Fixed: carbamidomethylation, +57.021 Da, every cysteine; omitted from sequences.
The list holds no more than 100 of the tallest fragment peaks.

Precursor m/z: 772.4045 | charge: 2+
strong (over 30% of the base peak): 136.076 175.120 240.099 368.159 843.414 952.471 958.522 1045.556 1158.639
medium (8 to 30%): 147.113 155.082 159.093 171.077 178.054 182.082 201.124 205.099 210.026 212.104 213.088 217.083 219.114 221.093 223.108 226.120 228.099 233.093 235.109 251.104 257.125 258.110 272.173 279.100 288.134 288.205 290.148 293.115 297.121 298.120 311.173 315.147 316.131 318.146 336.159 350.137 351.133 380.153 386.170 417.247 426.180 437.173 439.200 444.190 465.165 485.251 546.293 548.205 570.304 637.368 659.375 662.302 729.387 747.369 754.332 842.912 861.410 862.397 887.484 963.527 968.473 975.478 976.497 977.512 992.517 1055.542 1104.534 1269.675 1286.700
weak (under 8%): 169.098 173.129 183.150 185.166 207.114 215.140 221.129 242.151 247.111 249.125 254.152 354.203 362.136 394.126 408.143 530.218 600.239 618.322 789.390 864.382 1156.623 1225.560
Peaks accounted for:
* 175.120 = y1 +R
* 288.205 = y2 +L
* 417.247 = y3 +E
* 546.293 = y4 +E
* 659.375 = y5 +I
* 887.484 = y7 +N[Deamidated]I
* 958.522 = y8 +A
* 1045.556 = y9 +S
* 1158.639 = y10 +L
* 1286.700 = y11 +Q
* 258.110 = b2 +EQ
* 386.170 = b3 +Q
* 1269.675 = y11-NH3
* 240.099 = b2-H2O
* 368.159 = b3-H2O
* 754.332 = b7-H2O
Top hit: EQQLSAN[Deamidated]IIEELR
How sure: 0.95
Modifications: deamidation on N7
Chemical formula: C65H110N18O25
Explained intensity: 31%
Bond coverage: 10 of 12
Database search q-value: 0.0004
Protein's organism: Homo sapiens
Stretches of unproven order: E1-Q2, N7-I8

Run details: The specimen is from Homo sapiens. The sample: material: decellularized lung tissue. The peptides result from digestion with trypsin. Peptides were fragmented with HCD and the spectra were recorded on Orbitrap Fusion Lumos.